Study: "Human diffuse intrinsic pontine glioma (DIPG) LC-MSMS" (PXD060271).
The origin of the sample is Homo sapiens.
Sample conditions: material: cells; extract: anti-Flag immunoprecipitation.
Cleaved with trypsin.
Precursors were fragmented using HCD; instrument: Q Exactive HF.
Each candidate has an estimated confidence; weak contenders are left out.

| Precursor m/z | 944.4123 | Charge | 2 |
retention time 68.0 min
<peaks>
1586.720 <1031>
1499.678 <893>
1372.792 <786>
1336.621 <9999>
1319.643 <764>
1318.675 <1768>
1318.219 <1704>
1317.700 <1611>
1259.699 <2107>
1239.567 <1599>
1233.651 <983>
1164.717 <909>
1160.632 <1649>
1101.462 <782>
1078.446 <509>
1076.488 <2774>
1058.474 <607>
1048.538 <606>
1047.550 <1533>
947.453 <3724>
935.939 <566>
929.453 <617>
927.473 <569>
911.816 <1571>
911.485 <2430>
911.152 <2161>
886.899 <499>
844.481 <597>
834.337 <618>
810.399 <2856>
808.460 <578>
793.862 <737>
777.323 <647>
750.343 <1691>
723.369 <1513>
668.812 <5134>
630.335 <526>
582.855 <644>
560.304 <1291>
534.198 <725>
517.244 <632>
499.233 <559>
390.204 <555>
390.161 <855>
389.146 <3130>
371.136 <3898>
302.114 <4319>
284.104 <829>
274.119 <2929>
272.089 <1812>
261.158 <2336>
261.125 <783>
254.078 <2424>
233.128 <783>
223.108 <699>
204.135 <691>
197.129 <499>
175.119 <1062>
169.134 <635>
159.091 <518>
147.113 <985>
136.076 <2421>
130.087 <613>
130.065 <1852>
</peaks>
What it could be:
#1 DWSYPYEHSYGLEGGK 99%
Molecular formula: C87H114N20O28
Calculated mass: 1886.8111 Da
Intensity explained: 59%
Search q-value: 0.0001
From protein: Atlastin-2 (ATL2, Q8NHH9)
Taxon: Homo sapiens
Measured neutral mass: 1886.810 Da
Residues the ladder does not order: Y6-E7, G11-L12
Ion assignments: 130.087 -> y1-NH3, 136.076 -> imm Y, 147.113 -> y1, 159.091 -> imm W, 204.135 -> y2, 233.128 -> int(YP-CO), 261.125 -> int(YP), 261.158 -> y3, 274.119 -> a2, 284.104 -> b2-H2O, 302.114 -> b2, 371.136 -> b3-H2O, 389.146 -> b3, 390.204 -> y4, 534.198 -> b4-H2O, 560.304 -> y6, 668.812 -> y12++, 723.369 -> y7, 750.343 -> y13++, 777.323 -> int(PYEHSY), 793.862 -> y14++, 810.399 -> y8, 886.899 -> y15++, 929.453 -> y9-H2O, 947.453 -> y9, 1239.567 -> y11, 1336.621 -> y12, 1499.678 -> y13, 1586.720 -> y14